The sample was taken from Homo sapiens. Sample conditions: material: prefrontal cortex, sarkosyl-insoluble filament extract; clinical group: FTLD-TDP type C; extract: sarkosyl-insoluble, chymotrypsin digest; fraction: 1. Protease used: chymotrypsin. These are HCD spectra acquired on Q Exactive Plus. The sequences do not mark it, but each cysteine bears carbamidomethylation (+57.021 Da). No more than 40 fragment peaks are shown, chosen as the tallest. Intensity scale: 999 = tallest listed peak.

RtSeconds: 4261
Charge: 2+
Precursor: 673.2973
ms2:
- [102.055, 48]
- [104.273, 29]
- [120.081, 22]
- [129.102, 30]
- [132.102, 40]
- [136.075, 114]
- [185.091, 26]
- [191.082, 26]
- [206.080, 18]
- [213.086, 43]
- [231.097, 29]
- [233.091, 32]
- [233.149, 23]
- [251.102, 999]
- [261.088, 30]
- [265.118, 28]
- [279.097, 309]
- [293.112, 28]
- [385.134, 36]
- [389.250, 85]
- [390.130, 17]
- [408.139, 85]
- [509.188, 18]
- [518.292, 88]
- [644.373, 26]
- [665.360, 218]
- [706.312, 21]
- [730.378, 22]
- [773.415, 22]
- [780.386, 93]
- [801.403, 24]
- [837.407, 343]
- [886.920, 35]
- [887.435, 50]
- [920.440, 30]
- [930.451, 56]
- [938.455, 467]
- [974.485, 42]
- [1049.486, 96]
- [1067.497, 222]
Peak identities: 251.102 is a2+, 938.455 is y8+, 837.407 is y7+, 279.097 is b2+, 1067.497 is y9+, 665.360 is y5+, 136.075 is immonium Y, 1049.486 is y9-H2O+, 780.386 is y6+, 518.292 is y4+, 408.139 is b3+, 389.250 is y3+, 102.055 is immonium E, 213.086 is int. ET-H2O, 132.102 is y1+, 261.088 is b2-H2O+, 920.440 is y8-H2O+, 231.097 is int. ET, 293.112 is int. YE, 265.118 is int. YE-CO, 233.149 is y2+, 120.081 is immonium F, 509.188 is b4+, 390.130 is b3-H2O+
Sequences that fit:
  DYETGDFERTL, secure, 99%
Formula: C58H84N14O23
Precursor mass error: -2.5 ppm
Protein match: Platelet-activating factor acetylhydrolase IB subunit beta (PAFAH1B1, P43034)
Protein positions: 136-146